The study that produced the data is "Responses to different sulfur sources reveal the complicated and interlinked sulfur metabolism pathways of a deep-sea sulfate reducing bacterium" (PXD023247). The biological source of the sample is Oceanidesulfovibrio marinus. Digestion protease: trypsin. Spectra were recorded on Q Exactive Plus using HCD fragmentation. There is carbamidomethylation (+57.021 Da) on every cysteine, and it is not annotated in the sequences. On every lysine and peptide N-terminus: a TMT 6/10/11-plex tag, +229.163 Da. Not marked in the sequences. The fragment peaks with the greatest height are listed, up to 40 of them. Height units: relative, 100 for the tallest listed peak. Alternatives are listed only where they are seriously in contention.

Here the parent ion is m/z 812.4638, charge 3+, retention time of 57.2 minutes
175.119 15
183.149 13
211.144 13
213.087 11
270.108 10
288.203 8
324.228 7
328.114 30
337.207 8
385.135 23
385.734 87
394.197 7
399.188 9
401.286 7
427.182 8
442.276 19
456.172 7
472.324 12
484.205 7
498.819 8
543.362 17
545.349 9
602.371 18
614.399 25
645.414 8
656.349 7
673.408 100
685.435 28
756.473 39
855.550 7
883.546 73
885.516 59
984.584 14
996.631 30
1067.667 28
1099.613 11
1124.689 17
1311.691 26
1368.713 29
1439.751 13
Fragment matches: 175.119 -> y1; 183.149 -> internal-PL-CO; 211.144 -> internal-PL; 213.087 -> internal-PD; 270.108 -> internal-GPD; 288.203 -> y2; 324.228 -> internal-PLL; 328.114 -> internal-PDD; 385.135 -> internal-GPDD; 401.286 -> y3; 427.182 -> internal-PDDV; 472.324 -> y4; 543.362 -> y5; 545.349 -> b3; 602.371 -> b4; 614.399 -> y6; 645.414 -> a5; 656.349 -> y13++; 673.408 -> b5; 685.435 -> y7; 756.473 -> y8; 855.550 -> a7; 883.546 -> b7; 885.516 -> y9; 984.584 -> y10; 996.631 -> b8; 1067.667 -> b9; 1099.613 -> y11; 1124.689 -> b10; 1311.691 -> y13; 1368.713 -> y14; 1439.751 -> y15
Candidate sequences:
1. TTLGAPLLAGPDDVEAAAAAILR | very high, 99%
PTMs: only the fixed ones
Elemental formula: C105[13C]4H184N27[15N]O34
Monoisotopic mass: 2434.3634 Da
Precursor error: +2.5 ppm
Share of listed intensity explained: 83%
Cleavages seen: 18 of 22
Observed mass: 2434.370 Da